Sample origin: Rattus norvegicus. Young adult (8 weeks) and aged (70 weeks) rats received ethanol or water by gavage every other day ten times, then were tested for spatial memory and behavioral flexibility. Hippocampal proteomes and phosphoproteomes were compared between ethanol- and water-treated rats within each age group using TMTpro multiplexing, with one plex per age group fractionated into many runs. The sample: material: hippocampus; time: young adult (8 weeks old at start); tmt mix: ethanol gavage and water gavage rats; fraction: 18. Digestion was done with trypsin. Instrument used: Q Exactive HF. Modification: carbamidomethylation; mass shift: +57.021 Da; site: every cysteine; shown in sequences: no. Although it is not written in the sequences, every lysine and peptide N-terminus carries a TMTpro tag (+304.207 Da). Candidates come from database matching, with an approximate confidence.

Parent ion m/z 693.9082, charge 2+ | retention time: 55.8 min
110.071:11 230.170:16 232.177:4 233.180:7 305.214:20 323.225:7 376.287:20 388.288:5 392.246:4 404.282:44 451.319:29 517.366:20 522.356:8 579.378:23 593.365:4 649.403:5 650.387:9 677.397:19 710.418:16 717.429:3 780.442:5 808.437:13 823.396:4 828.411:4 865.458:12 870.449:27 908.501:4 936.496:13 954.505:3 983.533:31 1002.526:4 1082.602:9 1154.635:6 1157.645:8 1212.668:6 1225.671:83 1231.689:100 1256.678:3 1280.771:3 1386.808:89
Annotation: tag ion 305.214, a1 376.287, b1 404.282, y1 451.319, b2 517.366, y2 522.356, y3 579.378, a3 649.403, b3 677.397, y4 710.418, a4 780.442, b4 808.437, b5 865.458, y5 870.449, a6 908.501, b6 936.496, y6 983.533, p 1386.808
Candidates, best first:
  VICMGAK	0.99
Formula: C48[13C]14H109N11[15N]4O15S2; Error: -0.1 ppm; Explained intensity: 57%; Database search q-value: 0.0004; Order not fixed by the main ion series: none